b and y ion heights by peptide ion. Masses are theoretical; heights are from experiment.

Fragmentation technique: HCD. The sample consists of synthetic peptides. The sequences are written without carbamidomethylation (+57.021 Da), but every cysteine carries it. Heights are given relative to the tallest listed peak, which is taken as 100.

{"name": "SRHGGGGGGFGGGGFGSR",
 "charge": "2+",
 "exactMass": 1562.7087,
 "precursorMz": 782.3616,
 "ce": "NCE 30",
 "peak_list": [[175.1190, 39, "y1"], [244.1404, 59, "b2"], [262.1510, 4, "y2"], [319.1725, 5, "y3"], [381.1993, 15, "b3"], [421.2012, 8, "y9^2+"], [438.2208, 4, "b4"], [464.2126, 2, "b11^2+"], [466.2408, 4, "y4"], [478.2227, 5, "y11^2+"], [492.7234, 3, "b12^2+"], [495.2422, 4, "b5"], [521.2341, 5, "b13^2+"], [523.2623, 4, "y5"], [535.2441, 5, "y13^2+"], [549.7448, 18, "b14^2+"], [552.2637, 4, "b6"], [580.2838, 6, "y6"], [592.2656, 4, "y15^2+"], [609.2852, 21, "b7"], [623.2791, 10, "b15^2+"], [637.3052, 6, "y7"], [651.7898, 22, "b16^2+"], [660.7950, 100, "y16^2+"], [666.3066, 5, "b8"], [694.3267, 13, "y8"], [723.3281, 7, "b9"], [738.8456, 8, "y17^2+"], [841.3951, 4, "y9"], [870.3965, 10, "b10"], [898.4166, 6, "y10"], [927.4180, 6, "b11"], [955.4380, 5, "y11"], [984.4395, 7, "b12"], [1012.4595, 7, "y12"], [1041.4609, 6, "b13"], [1069.4810, 9, "y13"], [1098.4824, 9, "b14"], [1126.5024, 17, "y14"], [1183.5239, 49, "y15"], [1245.5508, 7, "b15"], [1302.5723, 7, "b16"], [1320.5828, 55, "y16"], [1389.6042, 9, "b17"]]}

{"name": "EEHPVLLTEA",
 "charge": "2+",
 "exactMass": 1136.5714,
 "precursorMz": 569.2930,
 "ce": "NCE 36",
 "peak_list": [[219.0975, 11, "y2"], [320.1452, 7, "y3"], [396.1514, 90, "b3"], [493.2041, 14, "b4"], [592.2725, 63, "b5"], [705.3566, 100, "b6"], [818.4407, 32, "b7"], [919.4883, 6, "b8"]]}

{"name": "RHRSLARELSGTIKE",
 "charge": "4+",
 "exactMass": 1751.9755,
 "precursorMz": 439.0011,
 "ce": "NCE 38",
 "peak_list": [[148.0604, 100, "y1"], [225.6378, 10, "b3^2+"], [269.1539, 2, "b4^2+"], [276.1554, 27, "y2"], [293.1791, 4, "b7^3+"], [294.1673, 4, "b2"], [325.6959, 2, "b5^2+"], [336.1933, 12, "b8^3+"], [373.8880, 2, "b9^3+"], [374.2160, 3, "y7^2+"], [402.8987, 8, "b10^3+"], [421.9058, 33, "b11^3+"], [435.2454, 10, "y12^3+"], [439.2650, 15, "b7^2+"], [455.5884, 57, "b12^3+"], [487.2791, 5, "y13^3+"], [493.2831, 12, "b13^3+"], [503.7863, 2, "b8^2+"], [535.9814, 3, "b14^3+"], [547.3086, 3, "y5"], [552.3064, 5, "y10^2+"], [603.8444, 5, "b10^2+"], [632.3551, 23, "b11^2+"], [634.3406, 3, "y6"], [652.3644, 60, "y12^2+"], [682.8789, 13, "b12^2+"]]}

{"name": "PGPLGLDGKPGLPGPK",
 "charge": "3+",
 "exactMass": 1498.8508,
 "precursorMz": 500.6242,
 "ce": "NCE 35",
 "peak_list": [[147.1128, 25, "y1"], [155.0815, 41, "b2"], [244.1656, 17, "y2"], [252.1343, 8, "b3"], [256.1656, 5, "y5^2+"], [301.1870, 4, "y3"], [333.2027, 41, "y7^2+"], [365.2183, 11, "b4"], [398.2398, 49, "y4"], [422.2398, 23, "b5"], [425.7609, 6, "y9^2+"], [483.2744, 11, "y10^2+"], [495.2744, 4, "b11^2+"], [535.3239, 12, "b6"], [568.3271, 30, "y12^2+"], [568.3453, 30, "y6"], [624.8691, 10, "y13^2+"], [650.3508, 18, "b7"], [665.3981, 100, "y7"], [673.3956, 14, "y14^2+"], [701.9062, 24, "y15^2+"], [850.5145, 8, "y9"], [965.5414, 11, "y10"], [1135.6470, 4, "y12"]]}

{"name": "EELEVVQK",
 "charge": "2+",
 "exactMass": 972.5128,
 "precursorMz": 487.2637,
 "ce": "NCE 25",
 "peak_list": [[147.1128, 22, "y1"], [259.0925, 23, "b2"], [275.1714, 27, "y2"], [358.2211, 37, "y6^2+"], [372.1765, 3, "b3"], [374.2398, 60, "y3"], [422.7424, 1, "y7^2+"], [473.3082, 100, "y4"], [501.2191, 2, "b4"], [600.2875, 2, "b5"], [602.3508, 82, "y5"], [699.3560, 1, "b6"], [715.4349, 70, "y6"], [844.4775, 4, "y7"]]}

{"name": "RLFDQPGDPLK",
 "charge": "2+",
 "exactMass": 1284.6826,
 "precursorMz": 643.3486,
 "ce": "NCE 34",
 "peak_list": [[147.1128, 24, "y1"], [260.1969, 12, "y2"], [270.1924, 2, "b2"], [330.6768, 1, "b5^2+"], [357.2496, 55, "y3"], [379.2032, 1, "b6^2+"], [407.7140, 1, "b7^2+"], [417.2609, 3, "b3"], [465.2274, 2, "b8^2+"], [472.2766, 1, "y4"], [513.7538, 1, "b9^2+"], [529.2980, 2, "y5"], [532.2878, 49, "b4"], [626.3508, 6, "y6"], [660.3464, 29, "b5"], [754.4094, 2, "y7"], [757.3992, 1, "b6"], [814.4206, 5, "b7"], [869.4363, 1, "y8"], [929.4476, 100, "b8"], [1016.5048, 1, "y9"], [1026.5004, 2, "b9"], [1129.5887, 1, "y10"], [1139.5844, 7, "b10"]]}

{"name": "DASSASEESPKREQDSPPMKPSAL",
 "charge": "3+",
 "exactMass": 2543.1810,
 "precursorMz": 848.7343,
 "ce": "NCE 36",
 "peak_list": [[132.1019, 7, "y1"], [187.0713, 77, "b2"], [203.1390, 10, "y2"], [274.1034, 33, "b3"], [290.1711, 14, "y3"], [361.1354, 9, "b4"], [372.2097, 4, "y7^2+"], [387.2238, 100, "y4"], [420.7360, 11, "y8^2+"], [432.1725, 9, "b5"], [515.3188, 23, "y5"], [519.2045, 4, "b6"], [646.3593, 2, "y6"], [728.3666, 4, "y13^2+"], [743.4120, 10, "y7"], [751.8395, 3, "b14^2+"], [809.3530, 5, "b15^2+"], [840.4648, 27, "y8"], [840.9406, 11, "y15^2+"], [884.4565, 10, "y16^2+"], [927.4968, 15, "y9"], [948.9778, 8, "y17^2+"], [1013.4991, 6, "y18^2+"], [1015.4420, 2, "b19^2+"], [1057.0151, 16, "y19^2+"], [1079.4895, 5, "b20^2+"], [1092.5337, 6, "y20^2+"], [1136.0497, 5, "y21^2+"], [1179.5657, 4, "y22^2+"]]}

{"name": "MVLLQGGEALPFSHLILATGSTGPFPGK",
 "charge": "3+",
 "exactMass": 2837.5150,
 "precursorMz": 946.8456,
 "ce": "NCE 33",
 "peak_list": [[147.1128, 6, "y1"], [204.1343, 4, "y2"], [231.1162, 100, "b2"], [301.1870, 71, "y3"], [344.2002, 93, "b3"], [448.2554, 2, "y4"], [457.2843, 13, "b4"], [545.3082, 9, "y5"], [585.3429, 4, "b5"], [602.3297, 13, "y6"], [642.3643, 2, "b6"], [703.3774, 8, "y7"], [748.4170, 5, "y15^2+"], [790.4094, 5, "y8"], [847.4308, 20, "y9"], [899.4655, 3, "b9"], [913.9936, 34, "y18^2+"], [948.4785, 20, "y10"], [970.5356, 7, "y19^2+"], [1006.0542, 5, "y20^2+"], [1019.5156, 28, "y11"], [1070.5754, 3, "y21^2+"], [1099.0862, 8, "y22^2+"], [1119.1035, 4, "b22^2+"], [1127.5969, 34, "y23^2+"], [1132.5997, 29, "y12"], [1191.6262, 10, "y24^2+"], [1245.6837, 18, "y13"], [1248.1683, 7, "y25^2+"], [1304.7103, 3, "y26^2+"], [1358.7678, 9, "y14"], [1495.8268, 6, "y15"], [1582.8588, 4, "y16"], [1826.9800, 12, "y18"]]}

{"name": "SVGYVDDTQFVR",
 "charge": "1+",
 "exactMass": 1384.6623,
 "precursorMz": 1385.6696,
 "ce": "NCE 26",
 "peak_list": [[175.1190, 16, "y1"], [274.1874, 2, "y2"], [407.1925, 1, "b4"], [421.2558, 3, "y3"], [549.3143, 4, "y4"], [621.2878, 2, "b6"], [650.3621, 100, "y5"], [765.3890, 70, "y6"], [837.3625, 2, "b8"], [880.4159, 3, "y7"], [965.4211, 2, "b9"], [1112.4895, 5, "b10"], [1142.5476, 2, "y9"], [1199.5691, 6, "y10"], [1211.5579, 4, "b11"]]}

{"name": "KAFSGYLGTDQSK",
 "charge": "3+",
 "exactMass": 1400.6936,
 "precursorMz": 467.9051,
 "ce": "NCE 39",
 "peak_list": [[147.1128, 18, "y1"], [200.1394, 7, "b2"], [234.1448, 48, "y2"], [347.2078, 12, "b3"], [362.2034, 23, "y3"], [434.2398, 2, "b4"], [477.2303, 34, "y4"], [491.2613, 50, "b5"], [578.2780, 21, "y5"], [635.2995, 100, "y6"], [637.3066, 5, "y12^2+"], [654.3246, 70, "b6"], [748.3835, 8, "y7"]]}

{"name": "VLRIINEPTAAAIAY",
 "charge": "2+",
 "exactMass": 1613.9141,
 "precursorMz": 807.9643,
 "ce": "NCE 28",
 "peak_list": [[182.0812, 10, "y1"], [213.1598, 1, "b2"], [253.1183, 20, "y2"], [366.2024, 5, "y3"], [369.2609, 4, "b3"], [419.7609, 1, "b7^2+"], [437.2395, 2, "y4"], [468.2873, 2, "b8^2+"], [482.3449, 2, "b4"], [508.2766, 1, "y5"], [518.8111, 10, "b9^2+"], [554.3297, 41, "b10^2+"], [589.8482, 100, "b11^2+"], [595.4290, 7, "b5"], [625.3668, 73, "b12^2+"], [681.9088, 9, "b13^2+"], [709.4719, 6, "b6"], [717.4274, 4, "b14^2+"], [777.4141, 2, "y8"], [838.5145, 18, "b7"], [935.5673, 1, "b8"], [1036.6150, 4, "b9"], [1107.6521, 7, "b10"], [1178.6892, 12, "b11"], [1249.7263, 47, "b12"], [1362.8103, 10, "b13"], [1433.8475, 1, "b14"]]}